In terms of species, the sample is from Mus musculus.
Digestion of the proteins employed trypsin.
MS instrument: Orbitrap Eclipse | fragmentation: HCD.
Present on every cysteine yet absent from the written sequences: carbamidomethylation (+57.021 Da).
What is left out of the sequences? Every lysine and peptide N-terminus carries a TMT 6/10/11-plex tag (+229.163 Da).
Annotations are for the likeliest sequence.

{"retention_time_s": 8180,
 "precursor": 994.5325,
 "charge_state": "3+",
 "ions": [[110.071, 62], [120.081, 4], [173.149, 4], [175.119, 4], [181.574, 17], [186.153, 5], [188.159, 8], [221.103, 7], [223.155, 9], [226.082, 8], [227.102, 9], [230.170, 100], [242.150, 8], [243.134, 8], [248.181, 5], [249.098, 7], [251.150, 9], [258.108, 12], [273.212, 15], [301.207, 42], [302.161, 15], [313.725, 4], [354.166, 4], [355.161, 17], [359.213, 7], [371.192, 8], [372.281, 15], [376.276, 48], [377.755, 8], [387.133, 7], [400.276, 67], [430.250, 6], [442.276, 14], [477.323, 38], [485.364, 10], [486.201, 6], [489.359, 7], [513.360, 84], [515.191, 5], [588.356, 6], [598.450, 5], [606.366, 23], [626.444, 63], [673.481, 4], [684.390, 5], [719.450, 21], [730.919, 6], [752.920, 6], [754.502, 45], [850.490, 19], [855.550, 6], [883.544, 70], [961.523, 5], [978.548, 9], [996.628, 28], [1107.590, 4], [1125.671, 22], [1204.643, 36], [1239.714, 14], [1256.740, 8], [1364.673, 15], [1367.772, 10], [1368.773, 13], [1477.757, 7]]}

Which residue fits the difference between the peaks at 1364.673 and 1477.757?
Between the peaks lies a gap of 113.084, matching leucine or isoleucine (L/I), for which the residue mass is 113.084.

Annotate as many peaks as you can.
376.276 y1
477.323 y2
606.366 y3
719.450 y4
850.490 y5
978.548 y6
1107.590 y7
1204.643 y8
1364.673 y9
1477.757 y10
301.207 b1
400.276 b2
513.360 b3
626.444 b4
754.502 b5
883.544 b6
996.628 b7
1125.671 b8
1239.714 b9
1367.772 b10
752.920 b11++
588.356 y3-H2O
961.523 y6-NH3
273.212 a1
372.281 a2
485.364 a3
598.450 a4
855.550 a6
223.155 internal-HL-CO
227.102 internal-PE
242.150 internal-IQ
243.134 internal-EL
251.150 internal-HL
258.108 internal-QE
355.161 internal-PEQ
371.192 internal-IQE
387.133 internal-CPE
486.201 internal-PEQM
515.191 internal-CPEQ
110.071 immonium H
230.170 cleaved tag
1368.773 b10 iso1

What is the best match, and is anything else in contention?
AVIIQELENQHLCPEQMLETK (0.99)